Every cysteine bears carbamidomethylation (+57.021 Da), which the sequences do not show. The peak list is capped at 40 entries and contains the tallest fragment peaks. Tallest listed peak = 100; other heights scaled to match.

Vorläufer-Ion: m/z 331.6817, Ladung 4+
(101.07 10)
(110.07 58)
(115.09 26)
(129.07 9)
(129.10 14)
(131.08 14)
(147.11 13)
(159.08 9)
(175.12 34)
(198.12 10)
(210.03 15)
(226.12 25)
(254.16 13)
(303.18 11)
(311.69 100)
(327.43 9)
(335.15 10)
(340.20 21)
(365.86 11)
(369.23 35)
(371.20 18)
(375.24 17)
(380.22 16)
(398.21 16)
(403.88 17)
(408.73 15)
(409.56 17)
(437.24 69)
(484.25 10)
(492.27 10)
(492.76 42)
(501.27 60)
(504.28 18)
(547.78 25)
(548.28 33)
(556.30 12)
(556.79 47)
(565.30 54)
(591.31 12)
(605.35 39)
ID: PPQQGGHPRPPR
Conf.: 99%
Chemical formula: C57H90N22O15
Monoisotopic mass: 1322.6956 Da
Precursor error: +1.6 ppm
Share of listed intensity explained: 67%
Measured neutral mass: 1322.698 Da
Matched peaks:
imm(Q)	101.07
imm(H)	110.07
y1	175.12
PQ-CO internal	198.12
PQ internal	226.12
y2-H2O	254.16
y5-NH3 2+	303.18
y5 2+	311.69
precursor-NH3 4+	327.43
y3	369.23
y6 2+	380.22
y7 2+	408.73
y11 3+	409.56
y8 2+	437.24
y9-NH3 2+	492.76
y9 2+	501.27
y10-NH3 2+	556.79
y10 2+	565.30
y5-NH3	605.35

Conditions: Taxonomy: Homo sapiens. The sample: material: stimulated saliva; extract: LysC and trypsin digest; method: nano-LC C18 reversed phase, Q Exactive HF, top12 DDA HCD. The technique used to fragment the peptides was HCD.